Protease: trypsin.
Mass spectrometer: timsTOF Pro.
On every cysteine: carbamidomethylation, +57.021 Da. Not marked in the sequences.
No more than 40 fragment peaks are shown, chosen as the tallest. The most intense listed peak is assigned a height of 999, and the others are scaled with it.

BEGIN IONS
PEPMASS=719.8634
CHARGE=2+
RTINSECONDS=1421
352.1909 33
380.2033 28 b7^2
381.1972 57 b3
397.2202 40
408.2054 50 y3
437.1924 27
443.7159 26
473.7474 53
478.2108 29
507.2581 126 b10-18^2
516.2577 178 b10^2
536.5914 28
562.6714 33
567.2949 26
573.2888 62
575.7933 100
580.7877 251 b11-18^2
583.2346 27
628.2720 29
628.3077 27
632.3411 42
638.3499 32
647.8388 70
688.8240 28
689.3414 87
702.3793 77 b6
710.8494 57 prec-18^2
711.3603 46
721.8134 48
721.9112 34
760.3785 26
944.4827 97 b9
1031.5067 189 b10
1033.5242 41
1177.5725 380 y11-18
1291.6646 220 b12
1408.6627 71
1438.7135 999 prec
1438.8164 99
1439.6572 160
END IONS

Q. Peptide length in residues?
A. Residues: 13.

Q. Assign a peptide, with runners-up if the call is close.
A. RSHHALGANSFIE [99%]

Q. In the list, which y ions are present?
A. y3.

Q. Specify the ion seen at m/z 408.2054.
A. The signal at m/z 408.2054 is annotated y3: the last 3 residues (FIE), charge 1+.

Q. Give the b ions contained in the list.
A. b3, b6, b7, b9, b10 and b12.

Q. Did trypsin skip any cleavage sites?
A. Yes, 1; the enzyme did not cut after R1.